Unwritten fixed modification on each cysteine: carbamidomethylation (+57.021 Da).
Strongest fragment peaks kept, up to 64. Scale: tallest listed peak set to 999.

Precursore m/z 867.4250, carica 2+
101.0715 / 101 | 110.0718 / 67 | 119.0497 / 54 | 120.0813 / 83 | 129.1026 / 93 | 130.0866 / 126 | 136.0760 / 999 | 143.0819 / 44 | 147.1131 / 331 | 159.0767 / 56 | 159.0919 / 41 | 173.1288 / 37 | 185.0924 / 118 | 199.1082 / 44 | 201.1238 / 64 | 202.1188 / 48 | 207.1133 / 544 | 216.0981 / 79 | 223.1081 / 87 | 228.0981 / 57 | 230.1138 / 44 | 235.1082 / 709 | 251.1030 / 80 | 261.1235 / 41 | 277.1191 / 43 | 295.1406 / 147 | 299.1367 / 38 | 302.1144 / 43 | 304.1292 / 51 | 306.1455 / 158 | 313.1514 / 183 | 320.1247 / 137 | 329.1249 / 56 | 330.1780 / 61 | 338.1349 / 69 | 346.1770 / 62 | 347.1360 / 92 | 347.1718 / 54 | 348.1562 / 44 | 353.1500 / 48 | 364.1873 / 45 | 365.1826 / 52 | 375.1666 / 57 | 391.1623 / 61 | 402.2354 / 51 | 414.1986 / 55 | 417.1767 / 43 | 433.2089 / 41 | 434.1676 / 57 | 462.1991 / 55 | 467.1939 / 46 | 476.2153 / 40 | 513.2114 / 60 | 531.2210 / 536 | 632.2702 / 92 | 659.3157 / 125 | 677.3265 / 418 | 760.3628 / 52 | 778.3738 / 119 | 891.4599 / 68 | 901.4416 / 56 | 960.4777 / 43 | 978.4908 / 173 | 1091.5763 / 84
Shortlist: {"YAASSYLSLTPSQW[Dioxidation]K": "90%"}
Elemental formula: C79H116N18O26; Bonds covered: 9 of 14; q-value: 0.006; Observed mass: 1732.835 Da; Stretches of unproven order: Y1-A2, S4-Y6, P11-Q13
Peak labels: 136.0760 [imm. Y], 235.1082 [b2], 207.1133 [a2], 531.2210 [int PSQW[Dioxidation]], 677.3265 [y5], 147.1131 [y1], 313.1514 [int PSQ], 978.4908 [y8], 306.1455 [b3], 295.1406 [int PSQ-H2O], 320.1247 [int SSY-H2O], 130.0866 [y1-NH3], 659.3157 [y5-H2O], 778.3738 [y6], 185.0924 [int PS], 101.0715 [imm. Q], 129.1026 [y1-H2O], 347.1360 [int QW[Dioxidation]], 223.1081 [int SY-CO], 1091.5763 [y9], 251.1030 [int SY], 216.0981 [int SQ], 338.1349 [int SSY], 891.4599 [y7], 201.1238 [int LS], 346.1770 [int SYL-H2O], 434.1676 [int SQW[Dioxidation]], 375.1666 [b4-H2O], 159.0767 [int AS], 414.1986 [int TPSQ], 462.1991 [b5-H2O], 347.1718 [y2-H2O], 365.1826 [y2], 760.3628 [y6-H2O], 364.1873 [int SYL], 230.1138 [int AAS], 143.0819 [int AA], 348.1562 [y2-NH3], 199.1082 [int TP], 960.4777 [y8-H2O], 159.0919 [imm. W], 476.2153 [y3-NH3], 173.1288 [int LS-CO]

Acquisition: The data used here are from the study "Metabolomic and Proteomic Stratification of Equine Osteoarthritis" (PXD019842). The sample was prepared from Equus caballus. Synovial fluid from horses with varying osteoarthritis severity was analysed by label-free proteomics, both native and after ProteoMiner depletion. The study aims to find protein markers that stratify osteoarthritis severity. enzyme=trypsin. MS used: Q Exactive.